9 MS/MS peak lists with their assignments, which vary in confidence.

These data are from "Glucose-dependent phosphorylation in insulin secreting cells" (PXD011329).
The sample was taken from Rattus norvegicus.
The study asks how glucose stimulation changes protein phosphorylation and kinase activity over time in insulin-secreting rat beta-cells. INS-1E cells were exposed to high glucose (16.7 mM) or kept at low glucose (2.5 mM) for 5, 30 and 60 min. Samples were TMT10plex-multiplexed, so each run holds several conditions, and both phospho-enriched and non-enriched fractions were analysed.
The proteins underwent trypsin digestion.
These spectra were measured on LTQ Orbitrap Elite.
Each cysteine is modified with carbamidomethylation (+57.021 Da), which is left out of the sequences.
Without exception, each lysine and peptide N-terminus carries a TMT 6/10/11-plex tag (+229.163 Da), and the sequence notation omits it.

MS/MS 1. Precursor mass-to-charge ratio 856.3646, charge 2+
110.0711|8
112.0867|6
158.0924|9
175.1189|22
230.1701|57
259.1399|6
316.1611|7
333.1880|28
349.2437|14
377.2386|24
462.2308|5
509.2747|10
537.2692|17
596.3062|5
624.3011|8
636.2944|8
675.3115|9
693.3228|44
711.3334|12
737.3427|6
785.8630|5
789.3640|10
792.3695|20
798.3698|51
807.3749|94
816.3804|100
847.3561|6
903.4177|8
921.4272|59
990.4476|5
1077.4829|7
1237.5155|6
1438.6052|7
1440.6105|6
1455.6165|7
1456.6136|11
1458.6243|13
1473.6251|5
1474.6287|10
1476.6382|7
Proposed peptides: {"FCSS[Phospho]PSTSSEGTR": "85%", "FCSSPS[Phospho]TSSEGTR": "15%"}
Marked peaks, assuming the first: 807.3749 p-H3PO4 2+, 921.4272 y9, 230.1701 whole tag, 693.3228 b4-H3PO4, 333.1880 y3, 377.2386 b1, 175.1189 y1, 537.2692 b2, 349.2437 a1, 509.2747 a2, 158.0924 y1-NH3, 903.4177 y9-H2O, 636.2944 y6, 624.3011 b3, 316.1611 y3-NH3, 1077.4829 y11-H3PO4, 847.3561 p-H2O 2+, 1237.5155 y12-H3PO4, 112.0867 imm. R-NH3, 259.1399 y2-NH3, 737.3427 y7, 990.4476 y10-H3PO4, 596.3062 a3, 462.2308 y4

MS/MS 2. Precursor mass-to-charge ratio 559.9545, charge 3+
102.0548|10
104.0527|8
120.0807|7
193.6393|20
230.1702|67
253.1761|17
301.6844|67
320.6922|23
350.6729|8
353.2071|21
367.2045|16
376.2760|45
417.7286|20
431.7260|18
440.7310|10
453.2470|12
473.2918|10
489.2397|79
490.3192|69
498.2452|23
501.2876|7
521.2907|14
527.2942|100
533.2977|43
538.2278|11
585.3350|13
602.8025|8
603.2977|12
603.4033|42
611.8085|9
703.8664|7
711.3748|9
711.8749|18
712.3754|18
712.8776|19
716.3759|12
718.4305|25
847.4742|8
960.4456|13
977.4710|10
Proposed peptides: {"RFS[Phospho]MEDLNK": "99%"}
Marked peaks: 527.2942 p-H3PO4 3+, 489.2397 b6-H3PO4 2+, 490.3192 y2, 230.1702 whole tag, 301.6844 b3-H3PO4 2+, 376.2760 y1, 603.4033 y3, 718.4305 y4, 193.6393 b1 2+, 431.7260 b5-H3PO4 2+, 367.2045 b4-H3PO4 2+, 538.2278 b6 2+, 102.0548 imm. E, 473.2918 y2-NH3, 977.4710 b6-H3PO4, 602.8025 b8-H3PO4 2+, 350.6729 b3 2+, 847.4742 y5, 104.0527 imm. M, 120.0807 imm. F

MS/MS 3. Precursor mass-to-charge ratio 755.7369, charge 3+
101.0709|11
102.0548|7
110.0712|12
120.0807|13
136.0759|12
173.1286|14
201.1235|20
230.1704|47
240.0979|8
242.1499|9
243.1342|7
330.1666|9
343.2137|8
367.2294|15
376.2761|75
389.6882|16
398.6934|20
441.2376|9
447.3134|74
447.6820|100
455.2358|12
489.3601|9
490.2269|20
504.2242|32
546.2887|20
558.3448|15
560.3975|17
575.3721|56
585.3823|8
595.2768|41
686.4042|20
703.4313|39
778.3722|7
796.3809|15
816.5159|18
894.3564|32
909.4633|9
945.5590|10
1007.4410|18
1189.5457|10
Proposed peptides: {"HSS[Phospho]TGDLLSLELQQAK": "40%", "HS[Phospho]STGDLLSLELQQAK": "35%", "HSST[Phospho]GDLLSLELQQAK": "20%"}
Marked peaks, assuming the first: 447.6820 b6 2+, 376.2761 y1, 447.3134 y2, 575.3721 y3, 230.1704 whole tag, 595.2768 b9-H2O 2+, 703.4313 y4, 894.3564 b6, 504.2242 b7 2+, 398.6934 b6-H3PO4 2+, 201.1235 int(LS), 686.4042 y4-NH3, 1007.4410 b7, 816.5159 y5, 558.3448 y3-NH3, 796.3809 b6-H3PO4, 367.2294 b1, 173.1286 int(LS-CO), 110.0712 imm. H, 455.2358 b7-H3PO4 2+, 101.0709 imm. Q, 945.5590 y6, 1189.5457 b9-H2O, 330.1666 int(SLE), 909.4633 b7-H3PO4, 242.1499 int(LQ), 102.0548 imm. E, 243.1342 int(LE)

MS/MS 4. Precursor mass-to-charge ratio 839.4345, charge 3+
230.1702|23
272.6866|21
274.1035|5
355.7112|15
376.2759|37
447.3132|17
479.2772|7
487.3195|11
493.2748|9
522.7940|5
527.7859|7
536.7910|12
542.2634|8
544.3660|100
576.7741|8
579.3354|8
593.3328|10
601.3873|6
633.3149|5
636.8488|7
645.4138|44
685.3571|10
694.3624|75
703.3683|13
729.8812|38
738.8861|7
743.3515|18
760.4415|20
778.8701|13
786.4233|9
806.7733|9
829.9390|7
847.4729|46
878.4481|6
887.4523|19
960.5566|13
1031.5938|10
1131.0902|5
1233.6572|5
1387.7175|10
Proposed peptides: {"TRPGS[Phospho]FQSLSDALSDTPAK": "90%", "T[Phospho]RPGSFQSLSDALSDTPAK": "5%"}
Marked peaks, assuming the first: 544.3660 y3, 694.3624 b11-H3PO4 2+, 847.4729 y6, 645.4138 y4, 729.8812 b12-H3PO4 2+, 376.2759 y1, 230.1702 whole tag, 272.6866 y3 2+, 760.4415 y5, 887.4523 b15-H3PO4 2+, 743.3515 b11 2+, 447.3132 y2, 355.7112 b5-H3PO4 2+, 778.8701 b12 2+, 960.5566 y7, 536.7910 b8-H3PO4 2+, 487.3195 b2, 593.3328 b9-H3PO4 2+, 1387.7175 b11-H3PO4, 1031.5938 y8, 786.4233 b13-H3PO4 2+, 493.2748 b7-H3PO4 2+, 806.7733 p-H3PO4 3+, 576.7741 b8-H2O 2+, 542.2634 b7 2+, 636.8488 b10-H3PO4 2+, 829.9390 b14-H3PO4 2+, 274.1035 int(SDA), 633.3149 b9-H2O 2+, 1233.6572 y10

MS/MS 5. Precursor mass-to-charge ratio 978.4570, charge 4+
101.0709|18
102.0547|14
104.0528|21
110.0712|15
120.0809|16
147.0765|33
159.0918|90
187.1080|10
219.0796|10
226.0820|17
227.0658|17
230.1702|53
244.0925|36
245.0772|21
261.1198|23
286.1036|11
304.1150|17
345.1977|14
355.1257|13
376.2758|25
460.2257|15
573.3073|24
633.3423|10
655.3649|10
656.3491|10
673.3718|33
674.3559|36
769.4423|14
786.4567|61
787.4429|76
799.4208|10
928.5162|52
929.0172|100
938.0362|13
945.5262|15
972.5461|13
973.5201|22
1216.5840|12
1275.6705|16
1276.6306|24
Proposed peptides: {"TRADLS[Phospho]AM[Oxidation]QSWVARHWLPAGCET[Phospho]AIFFPMR": "20%", "TRADLS[Phospho]AM[Oxidation]QS[Phospho]WVARHWLPAGCETAIFFPMR": "15%", "DNLTLWTSDMQGDGEEQNKEALQDVEDENQ selected as M+1": "15%", "TRADLSAMQS[Phospho]WVARHWLPAGCET[Phospho]AIFFPM[Oxidation]R": "10%"}
Marked peaks, assuming the first: 159.0918 imm. W, 786.4567 b5, 230.1702 whole tag, 673.3718 b4, 104.0528 imm. M, 101.0709 imm. Q, 120.0809 imm. F, 110.0712 imm. H, 102.0547 imm. E, 769.4423 b5-NH3, 1216.5840 b18 2+, 655.3649 b4-H2O, 656.3491 b4-NH3

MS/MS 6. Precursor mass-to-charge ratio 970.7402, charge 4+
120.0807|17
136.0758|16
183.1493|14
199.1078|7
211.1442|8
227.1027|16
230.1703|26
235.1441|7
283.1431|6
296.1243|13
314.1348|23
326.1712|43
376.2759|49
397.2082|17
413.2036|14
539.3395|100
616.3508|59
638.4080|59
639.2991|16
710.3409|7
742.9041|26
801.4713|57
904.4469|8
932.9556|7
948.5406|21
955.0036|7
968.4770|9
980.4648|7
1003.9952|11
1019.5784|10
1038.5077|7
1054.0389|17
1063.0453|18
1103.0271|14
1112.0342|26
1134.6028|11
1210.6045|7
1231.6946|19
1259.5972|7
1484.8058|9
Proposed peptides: {"EEEGSLKPSS[Phospho]PQGAASEPESPLDAFYVYK": "70%", "EEEGSLKPS[Phospho]SPQGAASEPESPLDAFYVYK": "25%"}
Marked peaks, assuming the first: 539.3395 y2, 616.3508 b7 2+, 638.4080 y3, 801.4713 y4, 376.2759 y1, 326.1712 int(PLD), 742.9041 b10-H3PO4 2+, 1112.0342 b17 2+, 230.1703 whole tag, 314.1348 int(SEP), 948.5406 y5, 1231.6946 b7, 1063.0453 b17-H3PO4 2+, 397.2082 int(PLDA), 120.0807 imm. F, 227.1027 int(EP), 136.0758 imm. Y, 639.2991 int(PESPLD), 413.2036 int(SPLD), 1103.0271 b17-H2O 2+, 183.1493 int(PL-CO), 296.1243 int(SEP-H2O), 1003.9952 b15 2+, 1134.6028 y7, 1019.5784 y6, 1484.8058 b10-H3PO4, 968.4770 b14 2+, 904.4469 b12 2+, 211.1442 int(PL), 1038.5077 b16-H2O 2+, 955.0036 b15-H3PO4 2+, 1259.5972 b20-H2O 2+, 932.9556 b13 2+, 199.1078 int(EP-CO)

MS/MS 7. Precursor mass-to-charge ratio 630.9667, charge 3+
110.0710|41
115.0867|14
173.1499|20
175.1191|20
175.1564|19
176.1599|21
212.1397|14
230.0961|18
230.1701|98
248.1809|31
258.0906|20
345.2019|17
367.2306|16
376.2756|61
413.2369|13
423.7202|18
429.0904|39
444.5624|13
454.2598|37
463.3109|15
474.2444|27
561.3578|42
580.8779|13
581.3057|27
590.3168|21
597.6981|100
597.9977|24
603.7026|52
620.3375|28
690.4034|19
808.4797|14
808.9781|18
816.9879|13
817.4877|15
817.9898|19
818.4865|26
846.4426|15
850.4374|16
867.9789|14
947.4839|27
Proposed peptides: {"HSPS[Phospho]PEPCEGQK": "95%"}
Marked peaks: 230.1701 whole tag, 376.2756 y1, 561.3578 y3, 110.0710 imm. H, 454.2598 b2, 620.3375 b4-H3PO4, 474.2444 y6 2+, 947.4839 y6, 690.4034 y4, 423.7202 b6-H3PO4 2+, 367.2306 b1, 850.4374 y5, 846.4426 b6-H3PO4

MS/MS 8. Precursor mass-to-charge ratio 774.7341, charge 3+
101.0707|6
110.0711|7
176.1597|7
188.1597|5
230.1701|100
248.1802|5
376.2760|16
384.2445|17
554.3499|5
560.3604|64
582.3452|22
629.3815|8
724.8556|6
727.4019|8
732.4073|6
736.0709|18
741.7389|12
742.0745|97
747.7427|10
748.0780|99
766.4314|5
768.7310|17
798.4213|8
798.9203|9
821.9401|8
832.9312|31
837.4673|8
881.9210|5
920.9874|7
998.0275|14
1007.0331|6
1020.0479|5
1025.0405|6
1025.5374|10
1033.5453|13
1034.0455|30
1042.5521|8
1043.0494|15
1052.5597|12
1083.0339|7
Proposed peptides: {"PGPTPSATNVGSSGRS[Phospho]PSK": "90%"}
Marked peaks: 230.1701 whole tag, 742.0745 p-H3PO4 3+, 560.3604 y3, 832.9312 b16-H3PO4 2+, 582.3452 b4, 768.7310 p-H2O 3+, 384.2445 b2, 376.2760 y1, 1052.5597 b9, 798.9203 b15 2+ M+1, 821.9401 y15-H3PO4 2+, 798.4213 b15 2+, 629.3815 y4-H3PO4, 837.4673 b7, 920.9874 y17-H3PO4 2+, 554.3499 a4, 766.4314 b6, 881.9210 b16 2+

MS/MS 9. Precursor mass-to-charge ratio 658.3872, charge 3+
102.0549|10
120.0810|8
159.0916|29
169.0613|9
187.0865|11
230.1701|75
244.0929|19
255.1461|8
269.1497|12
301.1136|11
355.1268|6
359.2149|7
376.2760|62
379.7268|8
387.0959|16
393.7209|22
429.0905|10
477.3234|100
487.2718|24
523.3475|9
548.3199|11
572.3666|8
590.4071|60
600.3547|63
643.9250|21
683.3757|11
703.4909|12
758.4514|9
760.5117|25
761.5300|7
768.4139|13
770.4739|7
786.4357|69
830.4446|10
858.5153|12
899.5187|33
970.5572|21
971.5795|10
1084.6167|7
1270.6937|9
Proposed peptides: {"EQLWLANEGLITK": "99%"}
Marked peaks: 477.3234 y2, 230.1701 whole tag, 786.4357 b4, 600.3547 b3, 376.2760 y1, 590.4071 y3, 899.5187 b5, 159.0916 imm. W, 760.5117 y5, 487.2718 b2, 970.5572 b6, 244.0929 int(NE), 703.4909 y4, 301.1136 int(NEG), 102.0549 imm. E, 572.3666 a3, 359.2149 b1